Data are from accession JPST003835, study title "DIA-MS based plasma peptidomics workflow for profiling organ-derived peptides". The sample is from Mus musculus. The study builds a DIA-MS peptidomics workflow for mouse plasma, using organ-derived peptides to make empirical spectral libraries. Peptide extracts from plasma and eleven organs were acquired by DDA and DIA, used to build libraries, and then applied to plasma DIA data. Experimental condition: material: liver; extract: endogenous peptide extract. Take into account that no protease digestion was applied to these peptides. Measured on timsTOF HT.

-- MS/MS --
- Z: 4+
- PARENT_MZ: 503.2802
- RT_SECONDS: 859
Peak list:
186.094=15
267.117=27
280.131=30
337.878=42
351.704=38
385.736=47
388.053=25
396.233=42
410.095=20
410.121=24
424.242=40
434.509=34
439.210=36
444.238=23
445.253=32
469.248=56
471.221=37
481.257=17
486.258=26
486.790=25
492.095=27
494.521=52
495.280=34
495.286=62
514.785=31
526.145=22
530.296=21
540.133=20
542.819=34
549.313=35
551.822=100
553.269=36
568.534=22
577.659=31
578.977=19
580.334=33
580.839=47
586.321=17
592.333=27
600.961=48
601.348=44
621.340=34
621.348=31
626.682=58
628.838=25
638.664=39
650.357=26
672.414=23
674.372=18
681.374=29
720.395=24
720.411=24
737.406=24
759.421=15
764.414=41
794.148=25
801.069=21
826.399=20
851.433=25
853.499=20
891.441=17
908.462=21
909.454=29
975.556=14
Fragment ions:
ion	m/z
y2 +FN	280.131
y4 +RL	549.313
y5 +T	650.357
y6 +N	764.414
y7 +S	851.433
y8 +G	908.462
b6	720.411
b9^2 +PAT	495.280
b10^2 +L	551.822
b11^2 +G	580.334
b16^3	577.659
b17^3 +F	626.682
y8-NH3	891.441
b6-H2O^2	351.704
b10-H2O^2	542.819
b11^2+i	580.839
Candidate: RYSGKKPATLGSNTRLFN
Reliability: 99%
Modified residues: none | Precursor mass error: +5.5 ppm | Share of listed intensity explained: 30% | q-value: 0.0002 | Protein match: UDP-glucuronosyltransferase 2A3 (Ugt2a3, Q8BWQ1) | Protein positions: 338-355 | Measured neutral mass: 2009.092 Da